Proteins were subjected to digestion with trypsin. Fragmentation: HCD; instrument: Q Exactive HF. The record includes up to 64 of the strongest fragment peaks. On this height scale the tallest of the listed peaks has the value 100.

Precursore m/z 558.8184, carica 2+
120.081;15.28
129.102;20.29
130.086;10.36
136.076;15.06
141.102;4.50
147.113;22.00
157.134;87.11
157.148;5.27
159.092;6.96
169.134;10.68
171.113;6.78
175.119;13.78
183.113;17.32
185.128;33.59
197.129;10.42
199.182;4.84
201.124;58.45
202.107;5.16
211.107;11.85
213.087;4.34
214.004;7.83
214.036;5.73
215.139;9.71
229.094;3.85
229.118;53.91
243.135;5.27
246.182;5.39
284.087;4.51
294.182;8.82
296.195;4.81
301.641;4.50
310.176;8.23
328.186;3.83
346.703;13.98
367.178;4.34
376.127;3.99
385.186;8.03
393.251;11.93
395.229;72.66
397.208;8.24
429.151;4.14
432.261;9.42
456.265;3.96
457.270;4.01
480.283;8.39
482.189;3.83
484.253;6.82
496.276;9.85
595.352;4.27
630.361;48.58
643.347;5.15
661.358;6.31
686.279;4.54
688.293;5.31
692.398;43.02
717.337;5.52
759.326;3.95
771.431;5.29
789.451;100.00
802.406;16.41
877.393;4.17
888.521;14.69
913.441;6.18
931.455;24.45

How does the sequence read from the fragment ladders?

The precursor ion (m/z 558.8184, charge 2+) has a neutral mass of 1115.622 Da.

The y ladder begins at 19.018 (water plus a proton) and is read from the C-terminus:
y1 147.113: +128.095 = K
y2 310.176: +163.063 = Y
y3 397.208: +87.032 = S
y4 496.276: +99.068 = V
y6 692.398: +196.122 = perhaps P + V (order unknown)
y7 789.451: +97.053 = P
y8 888.521: +99.070 = V
From the end of the y ladder to the whole peptide (MH+): 228.11 = perhaps D + L/I, or E + V, or M + P (order unknown)

b-ion ladder, read starting at the N-terminus, from a single proton (1.007):
b2 229.118: +228.111 = perhaps D + L/I, or E + V, or M + P (order unknown)
b3 328.186: +99.068 = V

From these steps alone: [228.111]VP[196.122]VSYK.

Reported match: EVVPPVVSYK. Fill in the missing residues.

228.111: EV, 228.111 by calculation
196.122: PV, 196.121 by calculation
The peptide's calculated mass is 1115.623 Da.

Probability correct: 99%
Labelled peaks: 147.11: y(1), 310.18: y(2), 397.21: y(3), 496.28: y(4), 692.40: y(6), 346.70: y(6)++, 789.45: y(7), 395.23: y(7)++, 888.52: y(8), 229.12: b(2), 328.19: b(3), 129.10: y(1)-H2O, 130.09: y(1)-NH3, 211.11: b(2)-H2O, 201.12: a(2), 169.13: VP-CO internal, 197.13: VP internal, 294.18: VPP internal, 296.20: VVP internal, 393.25: VVPP internal, 480.28: PPVVS internal, 643.35: PPVVSY internal, 136.08: immonium Y